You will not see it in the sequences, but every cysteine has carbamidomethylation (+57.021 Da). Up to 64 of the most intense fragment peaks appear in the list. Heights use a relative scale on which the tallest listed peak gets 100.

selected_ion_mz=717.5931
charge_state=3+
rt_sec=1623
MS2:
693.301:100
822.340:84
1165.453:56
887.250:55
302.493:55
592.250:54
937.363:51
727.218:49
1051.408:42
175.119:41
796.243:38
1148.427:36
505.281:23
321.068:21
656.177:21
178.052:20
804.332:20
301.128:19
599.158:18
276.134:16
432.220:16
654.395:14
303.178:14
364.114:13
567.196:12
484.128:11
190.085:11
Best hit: CCYDGACVNNDETCEQR, confident, 99%
Mods: only the fixed ones; Formula: C80H123N27O35S4; Precursor error: +0.8 ppm; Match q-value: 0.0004; Precursor neutral mass: 2149.757 Da
Matched peaks: 175.119 [y1], 303.178 [y2], 321.068 [b2], 432.220 [y3], 484.128 [b3], 592.250 [y4], 599.158 [b4], 656.177 [b5], 693.301 [y5], 727.218 [b6], 804.332 [y6-18], 822.340 [y6], 887.250 [b7], 937.363 [y7], 1051.408 [y8], 1148.427 [y9-17], 1165.453 [y9]

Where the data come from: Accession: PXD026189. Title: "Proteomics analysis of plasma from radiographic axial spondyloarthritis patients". Sample source (organism): Homo sapiens. The sample: material: depleted plasma; treatment: adalimumab; clinical group: axial spondyloarthritis, responder. The digestion used trypsin. These spectra were measured on Q Exactive HF.